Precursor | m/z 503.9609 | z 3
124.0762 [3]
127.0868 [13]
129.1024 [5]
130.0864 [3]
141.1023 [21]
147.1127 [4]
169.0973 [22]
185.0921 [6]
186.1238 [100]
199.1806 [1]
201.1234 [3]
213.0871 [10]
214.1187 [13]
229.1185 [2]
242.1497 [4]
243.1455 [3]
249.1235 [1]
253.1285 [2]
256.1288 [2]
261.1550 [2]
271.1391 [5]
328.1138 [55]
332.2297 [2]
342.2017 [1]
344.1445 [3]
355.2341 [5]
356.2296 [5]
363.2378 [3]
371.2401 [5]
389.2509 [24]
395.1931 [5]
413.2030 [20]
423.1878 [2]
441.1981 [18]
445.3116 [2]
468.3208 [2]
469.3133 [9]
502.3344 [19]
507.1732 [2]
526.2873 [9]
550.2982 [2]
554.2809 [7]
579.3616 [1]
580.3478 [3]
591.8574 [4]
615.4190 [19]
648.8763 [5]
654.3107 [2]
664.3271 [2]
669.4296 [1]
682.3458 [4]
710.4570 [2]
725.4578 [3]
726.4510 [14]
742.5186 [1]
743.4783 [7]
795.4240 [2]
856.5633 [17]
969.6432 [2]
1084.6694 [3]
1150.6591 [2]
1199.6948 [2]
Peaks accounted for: 261.1550 -> y(2) | 389.2509 -> y(3) | 502.3344 -> y(4) | 615.4190 -> y(5) | 743.4783 -> y(6) | 856.5633 -> y(7) | 969.6432 -> y(8) | 1084.6694 -> y(9) | 1199.6948 -> y(10) | 648.8763 -> y(11)^2+ | 214.1187 -> b(2) | 654.3107 -> b(6) | 243.1455 -> y(2)-H2O | 371.2401 -> y(3)-H2O | 726.4510 -> y(6)-NH3 | 186.1238 -> a(2) | 185.0921 -> int(PD-CO) | 201.1234 -> int(DI-CO) | 213.0871 -> int(PD) | 229.1185 -> int(DI) | 242.1497 -> int(LQ) | 328.1138 -> int(PDD) | 342.2017 -> int(DIL) | 344.1445 -> int(DDI) | 355.2341 -> int(ILQ) | 441.1981 -> int(PDDI) | 468.3208 -> int(ILQL) | 554.2809 -> int(PDDIL)
What it could be:
1) NVPDDILQLLKKN [99%]
PTMs: none
Theoretical neutral mass: 1508.8562 Da
Mass error: +3.1 ppm
Explained intensity: 68%
Backbone bonds with an ion: 10 of 12
Neutral mass: 1508.861 Da
Stretches of unproven order: N1-V2, K12-N13

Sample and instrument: Taxon: Homo sapiens. Fragmented using HCD.